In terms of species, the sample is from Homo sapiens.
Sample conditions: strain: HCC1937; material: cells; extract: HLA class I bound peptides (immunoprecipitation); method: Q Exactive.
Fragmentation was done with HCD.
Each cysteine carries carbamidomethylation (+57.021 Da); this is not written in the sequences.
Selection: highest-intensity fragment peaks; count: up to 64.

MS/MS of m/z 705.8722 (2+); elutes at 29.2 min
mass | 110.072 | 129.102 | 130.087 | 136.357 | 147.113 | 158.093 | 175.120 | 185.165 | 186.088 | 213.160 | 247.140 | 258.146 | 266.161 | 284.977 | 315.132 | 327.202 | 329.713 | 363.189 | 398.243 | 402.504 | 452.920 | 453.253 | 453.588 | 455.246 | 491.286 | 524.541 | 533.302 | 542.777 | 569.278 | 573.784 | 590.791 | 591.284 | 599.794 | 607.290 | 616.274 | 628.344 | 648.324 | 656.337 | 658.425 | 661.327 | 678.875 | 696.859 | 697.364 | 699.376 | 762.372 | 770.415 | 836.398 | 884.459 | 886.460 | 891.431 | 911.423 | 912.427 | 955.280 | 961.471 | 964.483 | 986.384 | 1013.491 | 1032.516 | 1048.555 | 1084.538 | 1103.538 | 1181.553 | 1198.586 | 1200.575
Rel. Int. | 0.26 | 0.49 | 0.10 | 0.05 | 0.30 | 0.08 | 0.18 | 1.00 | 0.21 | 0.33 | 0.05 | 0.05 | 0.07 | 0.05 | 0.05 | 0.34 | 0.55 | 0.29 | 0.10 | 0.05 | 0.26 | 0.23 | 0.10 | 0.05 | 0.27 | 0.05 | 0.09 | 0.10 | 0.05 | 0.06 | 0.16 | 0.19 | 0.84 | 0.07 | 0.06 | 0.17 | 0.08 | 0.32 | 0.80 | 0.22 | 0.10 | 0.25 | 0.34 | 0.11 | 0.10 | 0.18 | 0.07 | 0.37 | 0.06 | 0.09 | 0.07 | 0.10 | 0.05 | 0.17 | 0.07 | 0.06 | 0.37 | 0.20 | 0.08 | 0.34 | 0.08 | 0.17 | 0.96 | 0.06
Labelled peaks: 147.11 = y1 +K; 363.19 = y3 +SE; 491.29 = y4 +K; 628.34 = y5 +H; 699.38 = y6 +A; 770.42 = y7 +A; 884.46 = y8 +N; 1013.49 = y9 +E; 1084.54 = y10 +A; 542.78 = y10^2+; 1198.59 = y11 +N; 599.79 = y11^2+; 656.34 = y12^2+ +I; 213.16 = b2 +VI; 327.20 = b3 +N; 398.24 = b4 +A; 1048.56 = b10; 129.10 = y1-H2O; 130.09 = y1-NH3; 258.15 = y2-H2O; 1181.55 = y11-NH3; 590.79 = y11-H2O^2+; 591.28 = y11-NH3^2+; 185.17 = a2; 696.86 = prec-H2O^2+; 697.36 = prec-NH3^2+; 158.09 = int NA-CO; 186.09 = int NA; 266.16 = int HK; 315.13 = int NAE; 110.07 = imm(H)
Top hit: VINAENAAHKSEK
Confidence: high, 99%
Modifications: none
Matched intensity: 67%
Neutral mass: 1409.730 Da
Residues the ladder does not order: S11-E12